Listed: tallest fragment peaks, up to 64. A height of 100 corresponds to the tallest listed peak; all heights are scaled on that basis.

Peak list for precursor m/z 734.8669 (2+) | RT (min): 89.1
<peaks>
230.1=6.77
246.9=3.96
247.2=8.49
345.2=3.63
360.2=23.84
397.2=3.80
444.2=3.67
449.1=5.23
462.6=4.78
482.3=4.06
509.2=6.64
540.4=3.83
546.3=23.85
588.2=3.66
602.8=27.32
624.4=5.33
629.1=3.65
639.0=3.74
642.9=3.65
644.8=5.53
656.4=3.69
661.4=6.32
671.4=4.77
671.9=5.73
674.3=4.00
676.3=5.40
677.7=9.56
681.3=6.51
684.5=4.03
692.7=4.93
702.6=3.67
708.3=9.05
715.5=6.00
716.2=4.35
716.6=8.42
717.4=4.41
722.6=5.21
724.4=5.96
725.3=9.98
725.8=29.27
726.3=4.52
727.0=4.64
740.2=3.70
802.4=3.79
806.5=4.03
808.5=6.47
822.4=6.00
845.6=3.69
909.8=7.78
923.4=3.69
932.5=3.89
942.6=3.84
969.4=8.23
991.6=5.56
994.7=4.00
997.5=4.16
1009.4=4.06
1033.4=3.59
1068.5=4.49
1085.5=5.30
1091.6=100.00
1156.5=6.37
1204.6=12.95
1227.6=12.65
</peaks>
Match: YTLPADAIDFNTK (high, 99%)
Modifications: none; Calculated monoisotopic mass: 1467.7246 Da; Mass error: -3.6 ppm; Explained intensity: 52%; Bonds covered: 6 of 12; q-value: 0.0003; Protein's organism: Prymnesium parvum; Precursor neutral mass: 1467.719 Da; Residues whose order the peaks leave open: Y1-T2, P4-A5, A7-I8, F10-K13
Matched peaks: 230.1 y2-H2O+; 247.2 b2-H2O+; 345.2 y3-NH3+; 360.2 b3-H2O+; 509.2 y4+; 546.3 b5+; 602.8 y11++; 624.4 y5+; 661.4 b6+; 725.8 prec-H2O++; 808.5 y7+; 845.6 b8+; 923.4 y8+; 942.6 b9-H2O+; 1091.6 y10+; 1204.6 y11+ or b11-NH3+

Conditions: Organism(s): Prymnesium parvum. Experimental condition: strain: 12B1; material: lyophilized cell pellet; extract: tryptic peptides (urea/SDS lysate). Peptides were produced with trypsin as the protease. The instrument was Orbitrap Fusion, and the fragmentation method was CID. Fragment masses are of low resolution, good to about 0.5 m/z.